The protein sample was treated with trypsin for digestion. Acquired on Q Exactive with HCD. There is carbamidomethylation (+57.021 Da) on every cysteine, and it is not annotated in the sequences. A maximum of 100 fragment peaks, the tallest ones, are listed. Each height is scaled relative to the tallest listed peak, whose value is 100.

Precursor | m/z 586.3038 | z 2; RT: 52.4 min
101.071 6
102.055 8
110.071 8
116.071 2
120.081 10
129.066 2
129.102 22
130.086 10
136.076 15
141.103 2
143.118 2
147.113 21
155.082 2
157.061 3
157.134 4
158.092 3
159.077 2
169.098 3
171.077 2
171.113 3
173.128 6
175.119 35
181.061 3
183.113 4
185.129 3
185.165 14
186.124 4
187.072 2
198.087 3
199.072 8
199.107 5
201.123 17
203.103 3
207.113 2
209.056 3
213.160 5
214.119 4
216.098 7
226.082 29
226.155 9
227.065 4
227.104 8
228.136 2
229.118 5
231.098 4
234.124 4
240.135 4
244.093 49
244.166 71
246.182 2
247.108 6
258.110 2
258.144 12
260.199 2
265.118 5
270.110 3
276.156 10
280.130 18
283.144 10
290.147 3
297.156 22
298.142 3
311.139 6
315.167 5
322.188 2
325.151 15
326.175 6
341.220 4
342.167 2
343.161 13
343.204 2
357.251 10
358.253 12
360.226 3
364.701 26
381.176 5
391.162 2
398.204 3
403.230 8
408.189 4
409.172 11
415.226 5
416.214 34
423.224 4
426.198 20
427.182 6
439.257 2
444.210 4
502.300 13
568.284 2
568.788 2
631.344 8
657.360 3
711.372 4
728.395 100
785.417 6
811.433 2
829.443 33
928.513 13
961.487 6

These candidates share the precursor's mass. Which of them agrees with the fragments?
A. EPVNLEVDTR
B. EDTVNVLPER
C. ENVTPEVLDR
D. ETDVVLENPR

Option C, ENVTPEVLDR.

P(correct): 0.99
Peaks accounted for:
m/z 728.395: y6
m/z 244.093: b2
m/z 175.119: y1
m/z 416.214: a4
m/z 829.443: y7
m/z 226.082: b2-H2O
m/z 364.701: y6++
m/z 426.198: b4-H2O
m/z 201.123: int. VT
m/z 325.151: b3-H2O
m/z 185.165: int. VL-CO
m/z 928.513: y8
m/z 502.300: y4
m/z 343.161: b3
m/z 227.104: int. PE
m/z 403.230: y3
m/z 102.055: a1
m/z 631.344: y5
m/z 216.098: a2
m/z 173.128: int. VT-CO
m/z 427.182: b4-NH3
m/z 199.107: int. TP
m/z 229.118: int. EV
m/z 315.167: a3
m/z 415.226: y7++
m/z 213.160: int. VL
m/z 227.065: b2-NH3
m/z 186.124: int. NV-CO
m/z 444.210: b4
m/z 214.119: int. NV
m/z 711.372: y6-NH3
m/z 183.113: int. VT-H2O
m/z 290.147: y2
m/z 158.092: y1-NH3
m/z 171.113: int. TP-CO
m/z 811.433: y7-H2O
m/z 439.257: int. PEVL